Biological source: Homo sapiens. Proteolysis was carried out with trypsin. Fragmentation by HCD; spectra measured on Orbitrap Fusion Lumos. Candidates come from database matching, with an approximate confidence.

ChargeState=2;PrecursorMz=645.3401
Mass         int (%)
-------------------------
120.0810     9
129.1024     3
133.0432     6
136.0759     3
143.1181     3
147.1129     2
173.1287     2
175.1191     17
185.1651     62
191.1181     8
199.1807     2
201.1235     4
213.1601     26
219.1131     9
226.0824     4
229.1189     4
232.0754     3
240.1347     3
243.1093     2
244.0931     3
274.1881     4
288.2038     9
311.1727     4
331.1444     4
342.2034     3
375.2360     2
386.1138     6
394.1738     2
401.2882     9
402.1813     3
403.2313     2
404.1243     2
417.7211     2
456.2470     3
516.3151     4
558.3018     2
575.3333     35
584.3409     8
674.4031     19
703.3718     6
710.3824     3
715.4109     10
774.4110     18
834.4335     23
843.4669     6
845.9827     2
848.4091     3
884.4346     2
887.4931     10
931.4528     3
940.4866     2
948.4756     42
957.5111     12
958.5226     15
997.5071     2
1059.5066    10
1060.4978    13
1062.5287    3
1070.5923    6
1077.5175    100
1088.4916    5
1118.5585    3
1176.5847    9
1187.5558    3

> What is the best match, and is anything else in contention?
1. LVENC[Carbamidomethyl]VC[Propionamide]LLR - 0.90

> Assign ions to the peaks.
- y1, 175.1191
- y2, 288.2038
- y3, 401.2882
- y4, 575.3333
- y5, 674.4031
- y6, 834.4335
- y6++, 417.7211
- y7, 948.4756
- y8, 1077.5175
- y9, 1176.5847
- b2, 213.1601
- b3, 342.2034
- b4, 456.2470
- y4-NH3, 558.3018
- y7-NH3, 931.4528
- y8-H2O, 1059.5066
- y8-NH3, 1060.4978
- a2, 185.1651
- internal VE-CO, 201.1235
- internal EN-H2O, 226.0824
- internal VE, 229.1189
- internal EN, 244.0931
- internal ENC[Carbamidomethyl]-H2O, 386.1138
- internal ENC[Carbamidomethyl], 404.1243
- C(cam) immonium, 133.0432

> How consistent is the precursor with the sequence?
A theoretical m/z of 645.3389 puts the error at +1.9 ppm.

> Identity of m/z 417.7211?
m/z 417.7211 corresponds to y6++, i.e. the last 6 residues (CVCLLR), charge 2+.

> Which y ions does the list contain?
y1, y2, y3, y4, y5, y6, y7, y8 and y9.